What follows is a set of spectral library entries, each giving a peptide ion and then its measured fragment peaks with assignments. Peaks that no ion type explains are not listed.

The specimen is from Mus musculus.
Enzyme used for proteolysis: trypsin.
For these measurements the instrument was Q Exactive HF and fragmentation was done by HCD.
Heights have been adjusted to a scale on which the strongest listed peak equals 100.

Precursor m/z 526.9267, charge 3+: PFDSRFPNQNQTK
101.071	15	imm. Q
120.081	65	imm. F
129.102	47	y(1)-H2O
130.086	27	y(1)-NH3
147.113	40	y(1)
212.103	5	internal-PN
217.134	76	a(2)
230.150	8	y(2)-H2O
243.110	5	internal-NQ
245.129	12	b(2)
248.160	27	y(2)
302.147	5	b(5)++
360.154	8	b(3)
490.262	10	y(4)
506.235	13	internal-FDSR
545.255	8	b(9)++
601.302	14	y(5)-NH3
601.801	17	y(10)-NH3++
603.282	7	b(5)
610.311	100	y(10)++
658.823	5	y(11)-H2O++
659.316	14	y(11)-NH3++
667.827	74	y(11)++
715.329	6	y(6)-NH3
732.354	14	y(6)
732.850	21	y(12)-NH3++
733.340	21	b(6)-NH3
741.361	98	y(12)++
829.420	31	y(7)
976.487	8	y(8)
P(correct): 0.99

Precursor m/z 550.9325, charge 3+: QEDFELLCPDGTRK
101.071	11	a(1)
102.055	11	imm. E
120.081	84	imm. F
129.102	49	y(1)-H2O
130.087	13	y(1)-NH3
147.113	22	y(1)
199.180	16	internal-LL-CO
213.087	17	internal-PD
215.140	11	internal-EL-CO
217.099	15	internal-LC
227.176	11	internal-LL
235.108	17	internal-DF-CO
241.082	13	b(2)-NH3
243.134	7	internal-EL
263.102	8	internal-DF
277.118	16	internal-FE
337.185	89	y(6)++
356.108	12	b(3)-NH3
388.690	31	y(7)++
390.202	7	internal-FEL
392.145	16	internal-EDF
461.283	52	y(4)
501.774	7	y(9)++
503.178	12	b(4)-NH3
557.293	7	y(10)-H2O++
576.311	28	y(5)
631.233	27	b(5)-H2O
649.247	19	b(5)
673.363	100	y(6)
744.322	36	b(6)-H2O
762.327	21	b(6)
776.373	69	y(7)
889.464	24	y(8)
P(correct): 0.99

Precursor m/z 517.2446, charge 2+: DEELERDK
102.055	40	imm. E
129.102	100	y(1)-H2O
130.086	61	y(1)-NH3
147.113	80	y(1)
217.082	83	a(2)
245.077	89	b(2)
374.120	29	b(3)
386.203	32	y(6)-H2O++
395.208	28	y(6)++
418.241	17	y(3)
450.723	29	y(7)-H2O++
459.728	33	y(7)++
508.243	16	precursor-H2O++
547.286	55	y(4)
660.369	66	y(5)
771.402	21	y(6)-H2O
789.411	85	y(6)
P(correct): 0.99

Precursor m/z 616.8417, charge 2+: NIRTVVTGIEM
102.056	54	imm. E
104.053	46	imm. M
150.059	43	y(1)
200.140	23	a(2)
261.090	86	y(2)-H2O
279.102	21	y(2)
284.164	13	b(5)-NH3++
649.325	19	y(6)
683.420	29	b(6)
841.492	100	b(8)
926.583	70	a(9)
954.576	58	b(9)
P(correct): 0.98

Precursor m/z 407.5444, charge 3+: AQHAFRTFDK
110.072	100	imm. H
120.081	21	imm. F
129.102	38	y(1)-H2O
130.086	45	y(1)-NH3
147.113	37	y(1)
172.108	4	a(2)
181.109	15	internal-HA-CO
183.076	33	b(2)-NH3
200.103	20	b(2)
209.104	25	internal-HA
262.139	10	y(2)
319.150	7	b(3)-H2O
320.133	7	b(3)-NH3
337.162	8	b(3)
341.179	15	y(8)+++
409.206	4	y(3)
442.735	26	y(7)++
502.748	11	y(8)-NH3++
510.257	4	y(4)
511.265	59	y(8)++
529.244	5	b(9)-NH3++
537.762	4	b(9)++
566.289	6	y(9)-H2O++
566.783	18	y(9)-NH3++
666.364	6	y(5)
796.404	4	y(6)-NH3
813.427	24	y(6)
866.452	4	y(7)-H2O
867.442	8	y(7)-NH3
884.463	34	y(7)
P(correct): 0.99